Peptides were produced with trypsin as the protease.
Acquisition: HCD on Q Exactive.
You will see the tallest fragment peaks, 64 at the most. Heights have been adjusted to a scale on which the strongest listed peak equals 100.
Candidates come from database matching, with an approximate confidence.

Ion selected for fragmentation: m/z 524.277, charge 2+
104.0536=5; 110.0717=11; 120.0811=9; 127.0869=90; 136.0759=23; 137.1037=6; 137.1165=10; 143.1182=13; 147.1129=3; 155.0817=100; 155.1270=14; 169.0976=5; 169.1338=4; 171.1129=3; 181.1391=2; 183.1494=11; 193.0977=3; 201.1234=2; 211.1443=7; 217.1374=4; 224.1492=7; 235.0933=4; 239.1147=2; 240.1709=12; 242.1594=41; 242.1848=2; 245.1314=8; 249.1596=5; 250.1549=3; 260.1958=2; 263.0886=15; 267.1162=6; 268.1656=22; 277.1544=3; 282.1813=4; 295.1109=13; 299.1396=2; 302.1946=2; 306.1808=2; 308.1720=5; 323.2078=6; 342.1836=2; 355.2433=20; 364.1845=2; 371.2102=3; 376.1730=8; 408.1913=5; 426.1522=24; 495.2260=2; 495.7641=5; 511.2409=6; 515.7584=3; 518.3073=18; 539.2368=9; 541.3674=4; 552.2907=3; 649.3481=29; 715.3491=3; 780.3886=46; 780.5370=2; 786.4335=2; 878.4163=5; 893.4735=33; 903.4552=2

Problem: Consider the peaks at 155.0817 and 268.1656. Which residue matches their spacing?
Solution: The separation is 113.0839, consistent with leucine or isoleucine (L/I) at residue mass 113.0841.

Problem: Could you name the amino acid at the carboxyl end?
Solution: Lysine, written K.

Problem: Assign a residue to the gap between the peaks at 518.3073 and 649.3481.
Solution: The distance between the peaks is 131.0408, which fits the residue mass of methionine (M), 131.0405.

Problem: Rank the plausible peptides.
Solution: GPLMMYISK(+8.01) (99%)

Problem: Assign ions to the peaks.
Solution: imm(M) (104.0536) | a(2) (127.0869) | imm(Y) (136.0759) | y(1)-H2O (137.1165) | b(2) (155.0817) | y(1) (155.1270) | int(PL-CO) (183.1494) | int(IS) (201.1234) | int(PL) (211.1443) | int(LM-CO) (217.1374) | y(2)-H2O (224.1492) | int(MM-CO) (235.0933) | a(3) (240.1709) | y(2) (242.1594) | int(LM) (245.1314) | int(YI-CO) (249.1596) | b(3)-H2O (250.1549) | int(MM) (263.0886) | int(MY-CO) (267.1162) | b(3) (268.1656) | int(YI) (277.1544) | int(MY) (295.1109) | int(PLM) (342.1836) | y(3) (355.2433) | int(YIS) (364.1845) | int(LMM) (376.1730) | int(MMY) (426.1522) | int(MYIS) (495.2260) | y(8)++ (495.7641) | precursor-NH3++ (515.7584) | y(4) (518.3073) | int(LMMY) (539.2368) | y(5) (649.3481) | y(6) (780.3886) | y(7) (893.4735)

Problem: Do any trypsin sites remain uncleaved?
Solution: No.

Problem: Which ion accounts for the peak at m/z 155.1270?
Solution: m/z 155.1270 is y(1): the last residue (K), charge 1+.

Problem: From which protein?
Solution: Elongation factor 2 (EEF2, P13639), residues 392 to 400.